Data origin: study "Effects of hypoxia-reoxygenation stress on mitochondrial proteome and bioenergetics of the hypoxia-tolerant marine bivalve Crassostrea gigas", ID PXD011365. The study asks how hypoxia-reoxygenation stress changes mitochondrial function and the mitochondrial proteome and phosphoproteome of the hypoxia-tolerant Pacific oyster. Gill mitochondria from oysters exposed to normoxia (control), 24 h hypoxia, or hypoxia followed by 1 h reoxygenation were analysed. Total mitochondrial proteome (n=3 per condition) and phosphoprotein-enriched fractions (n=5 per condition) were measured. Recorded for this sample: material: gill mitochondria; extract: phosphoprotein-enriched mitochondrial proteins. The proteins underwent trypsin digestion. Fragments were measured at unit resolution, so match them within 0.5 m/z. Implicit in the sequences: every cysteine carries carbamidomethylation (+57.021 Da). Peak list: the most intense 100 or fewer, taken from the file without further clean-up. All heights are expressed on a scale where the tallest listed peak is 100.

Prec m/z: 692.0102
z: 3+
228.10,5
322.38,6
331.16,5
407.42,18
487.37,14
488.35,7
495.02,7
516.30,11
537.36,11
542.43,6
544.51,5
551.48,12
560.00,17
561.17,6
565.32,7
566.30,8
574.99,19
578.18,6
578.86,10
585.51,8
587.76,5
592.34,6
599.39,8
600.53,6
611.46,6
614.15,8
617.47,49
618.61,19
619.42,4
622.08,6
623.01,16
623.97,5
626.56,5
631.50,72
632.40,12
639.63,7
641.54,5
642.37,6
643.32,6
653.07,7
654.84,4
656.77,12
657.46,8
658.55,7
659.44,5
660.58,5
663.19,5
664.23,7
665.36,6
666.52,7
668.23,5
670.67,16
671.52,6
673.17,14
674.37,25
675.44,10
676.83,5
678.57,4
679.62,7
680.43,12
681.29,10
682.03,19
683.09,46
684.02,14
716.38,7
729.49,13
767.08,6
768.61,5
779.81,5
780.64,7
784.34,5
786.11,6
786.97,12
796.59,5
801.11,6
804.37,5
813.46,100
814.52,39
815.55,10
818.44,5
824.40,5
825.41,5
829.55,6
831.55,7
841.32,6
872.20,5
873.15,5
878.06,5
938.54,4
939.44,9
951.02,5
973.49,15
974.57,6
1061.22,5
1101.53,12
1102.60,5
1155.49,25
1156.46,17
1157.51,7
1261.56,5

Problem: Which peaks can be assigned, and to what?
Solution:
| m/z | ion |
|---|---|
| 331.16 | y3 +GVR |
| 516.30 | y5 +GQ |
| 716.38 | y7 +VT |
| 813.46 | y8 +P |
| 407.42 | y8(2+) |
| 973.49 | y9 +C |
| 487.37 | y9(2+) |
| 682.03 | y12(2+) +EM[Oxidation]I |
| 767.08 | y14(2+) +LG |
| 841.32 | b7 |
| 1101.53 | b9 +M[Oxidation]I |
| 551.48 | b9(2+) |
| 1261.56 | b10 +C |
| 631.50 | b10(2+) |
| 729.49 | b12(2+) +PV |
| 824.40 | b7-17 |
| 617.47 | y6 or y11(2+) |
| 814.52 | y8 13C |
| 974.57 | y9 13C |
| 1102.60 | b9 13C |

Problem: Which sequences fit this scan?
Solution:
1) YLHQLGEM[Oxidation]ICPVTGQGVR | confident, 99%